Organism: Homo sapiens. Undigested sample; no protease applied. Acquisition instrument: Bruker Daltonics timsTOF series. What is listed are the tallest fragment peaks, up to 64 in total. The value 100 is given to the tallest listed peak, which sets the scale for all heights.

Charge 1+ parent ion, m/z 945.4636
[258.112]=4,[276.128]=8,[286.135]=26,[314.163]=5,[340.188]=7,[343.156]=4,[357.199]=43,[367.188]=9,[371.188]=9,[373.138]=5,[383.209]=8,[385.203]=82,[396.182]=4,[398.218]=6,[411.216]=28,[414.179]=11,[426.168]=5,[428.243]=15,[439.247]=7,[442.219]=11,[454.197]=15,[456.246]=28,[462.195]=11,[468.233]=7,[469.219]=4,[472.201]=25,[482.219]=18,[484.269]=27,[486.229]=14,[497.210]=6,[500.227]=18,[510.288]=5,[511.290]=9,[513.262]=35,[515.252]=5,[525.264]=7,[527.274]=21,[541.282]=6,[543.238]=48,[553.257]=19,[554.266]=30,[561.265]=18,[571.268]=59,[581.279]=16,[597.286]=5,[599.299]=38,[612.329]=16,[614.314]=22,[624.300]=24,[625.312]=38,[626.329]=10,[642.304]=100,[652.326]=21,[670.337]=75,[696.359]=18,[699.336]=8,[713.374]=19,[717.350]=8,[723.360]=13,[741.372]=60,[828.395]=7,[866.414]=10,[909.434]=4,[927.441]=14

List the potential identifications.
VEGVVDAAW - 99%

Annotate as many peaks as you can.
276.128 is y2, 286.135 is b3, 314.163 is internal VVD, 367.188 is b4-18, 371.188 is internal GVVD, 385.203 is b4, 462.195 is y4, 484.269 is b5, 543.238 is y5-18, 561.265 is y5, 581.279 is b6-18, 599.299 is b6, 642.304 is y6-18, 652.326 is b7-18, 670.337 is b7, 699.336 is y7-18, 713.374 is a8, 717.350 is y7, 723.360 is b8-18, 741.372 is b8, 828.395 is y8-18, 927.441 is parent-18

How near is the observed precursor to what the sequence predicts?
Referenced to the computed m/z of 945.4676, the error is -4.3 ppm.

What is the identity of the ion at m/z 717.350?
The peak at m/z 717.350 belongs to y7, i.e. the last 7 residues (GVVDAAW), charge 1+.